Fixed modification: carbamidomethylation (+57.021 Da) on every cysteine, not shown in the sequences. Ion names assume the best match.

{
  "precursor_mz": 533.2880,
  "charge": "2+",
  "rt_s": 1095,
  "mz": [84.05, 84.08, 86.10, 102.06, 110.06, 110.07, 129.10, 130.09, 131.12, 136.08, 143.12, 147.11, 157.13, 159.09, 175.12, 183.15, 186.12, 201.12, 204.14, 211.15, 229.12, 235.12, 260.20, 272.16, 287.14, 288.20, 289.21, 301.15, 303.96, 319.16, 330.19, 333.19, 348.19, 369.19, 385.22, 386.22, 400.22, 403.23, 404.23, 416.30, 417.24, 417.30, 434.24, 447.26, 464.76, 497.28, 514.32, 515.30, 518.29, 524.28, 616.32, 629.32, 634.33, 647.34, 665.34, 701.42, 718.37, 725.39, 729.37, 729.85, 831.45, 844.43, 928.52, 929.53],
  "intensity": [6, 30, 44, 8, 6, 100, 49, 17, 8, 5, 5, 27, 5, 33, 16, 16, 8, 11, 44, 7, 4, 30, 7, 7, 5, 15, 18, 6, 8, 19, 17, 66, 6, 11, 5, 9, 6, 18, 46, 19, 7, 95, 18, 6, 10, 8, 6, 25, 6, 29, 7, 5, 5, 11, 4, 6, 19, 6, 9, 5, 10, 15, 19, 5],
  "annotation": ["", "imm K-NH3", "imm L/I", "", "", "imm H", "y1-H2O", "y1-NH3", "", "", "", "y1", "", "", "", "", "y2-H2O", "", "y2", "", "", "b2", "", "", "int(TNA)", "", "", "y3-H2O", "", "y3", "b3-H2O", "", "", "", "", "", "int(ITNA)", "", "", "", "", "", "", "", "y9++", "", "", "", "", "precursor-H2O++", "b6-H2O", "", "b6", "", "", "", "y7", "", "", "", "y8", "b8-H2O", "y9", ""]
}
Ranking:
1) HPITNAIDGK - 99%
PTMs: none
Calculated monoisotopic mass: 1064.5615 Da
Bonds covered: 7 of 9
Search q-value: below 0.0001
Order taken from the database: T4-A6

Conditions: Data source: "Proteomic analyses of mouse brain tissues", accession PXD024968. Biological source: Mus musculus. Cleavage enzyme: trypsin. The measurements used Q Exactive HF as the mass spectrometer and HCD for fragmentation.